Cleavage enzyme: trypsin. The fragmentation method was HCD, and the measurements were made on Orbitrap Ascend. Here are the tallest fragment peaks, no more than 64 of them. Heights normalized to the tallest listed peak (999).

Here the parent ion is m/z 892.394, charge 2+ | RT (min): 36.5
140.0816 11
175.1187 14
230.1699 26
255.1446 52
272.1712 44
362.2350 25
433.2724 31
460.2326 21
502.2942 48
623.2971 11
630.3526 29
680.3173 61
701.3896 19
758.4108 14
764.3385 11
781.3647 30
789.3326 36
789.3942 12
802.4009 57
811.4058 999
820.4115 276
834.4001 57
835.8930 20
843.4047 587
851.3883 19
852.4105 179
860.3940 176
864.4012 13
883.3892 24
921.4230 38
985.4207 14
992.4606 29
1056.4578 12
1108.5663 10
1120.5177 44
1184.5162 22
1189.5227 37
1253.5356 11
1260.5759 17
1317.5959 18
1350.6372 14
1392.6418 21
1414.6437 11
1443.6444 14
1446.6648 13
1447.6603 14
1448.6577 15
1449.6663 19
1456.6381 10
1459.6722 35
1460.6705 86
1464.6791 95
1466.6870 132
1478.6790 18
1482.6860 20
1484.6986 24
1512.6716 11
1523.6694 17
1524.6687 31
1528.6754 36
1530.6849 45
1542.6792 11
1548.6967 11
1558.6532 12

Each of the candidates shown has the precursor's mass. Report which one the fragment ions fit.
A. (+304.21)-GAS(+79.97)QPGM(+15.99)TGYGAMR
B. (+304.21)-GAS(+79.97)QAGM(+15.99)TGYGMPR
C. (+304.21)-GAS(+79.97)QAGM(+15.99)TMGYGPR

Answer: B, (+304.21)-GAS(+79.97)QAGM(+15.99)TGYGMPR. The b and y ions that match come to 5 for A, 11 for B and 9 for C.

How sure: 99%
Fragment assignments: 175.1187 = y1 | 272.1712 = y2 | 460.2326 = y4 | 623.2971 = y5 | 680.3173 = y6 | 781.3647 = y7 | 985.4207 = y9 | 1056.4578 = y10 | 1184.5162 = y11 | 362.2350 = b1 | 433.2724 = b2 | 255.1446 = y2-NH3 | 764.3385 = y7-NH3 | 864.4012 = y8-CH4SO | 921.4230 = y9-CH4SO | 992.4606 = y10-CH4SO | 1120.5177 = y11-CH4SO | 1253.5356 = y12-H3PO4 | 502.2942 = b3-H3PO4 | 630.3526 = b4-H3PO4 | 701.3896 = b5-H3PO4 | 758.4108 = b6-H3PO4 | 1414.6437 = b12-H3PO4 | 843.4047 = p-H3PO4^2 | 860.3940 = p-CH4SO^2 | 883.3892 = p-H2O^2